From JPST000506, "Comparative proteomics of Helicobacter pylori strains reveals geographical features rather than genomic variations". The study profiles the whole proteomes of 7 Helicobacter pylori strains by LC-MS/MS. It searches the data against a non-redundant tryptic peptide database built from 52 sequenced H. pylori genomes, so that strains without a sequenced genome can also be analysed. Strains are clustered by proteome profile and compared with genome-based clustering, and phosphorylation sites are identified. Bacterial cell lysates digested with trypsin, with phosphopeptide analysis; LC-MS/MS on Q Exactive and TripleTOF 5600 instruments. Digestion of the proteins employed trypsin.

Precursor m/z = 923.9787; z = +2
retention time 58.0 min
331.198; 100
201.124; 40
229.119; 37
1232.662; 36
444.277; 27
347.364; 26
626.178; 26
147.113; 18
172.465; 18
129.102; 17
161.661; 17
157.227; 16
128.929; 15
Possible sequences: {"VEGSLEYTTLFYIPSK": "good, 90%"}
PTMs: none; Calculated mass: 1845.9400 Da; Matched intensity: 70%; Protein: Chaperone protein HtpG (htpG, Q9ZMM2); Taxon: Helicobacter pylori; Stretches of unproven order: V1-E2, G3-E6, Y7-Y12, P14-S15
Ions assigned: y1 at 147.11 | y3 at 331.20 | y4 at 444.28 | y10 at 1232.66 | b2 at 229.12 | y1-H2O at 129.10 | a2 at 201.12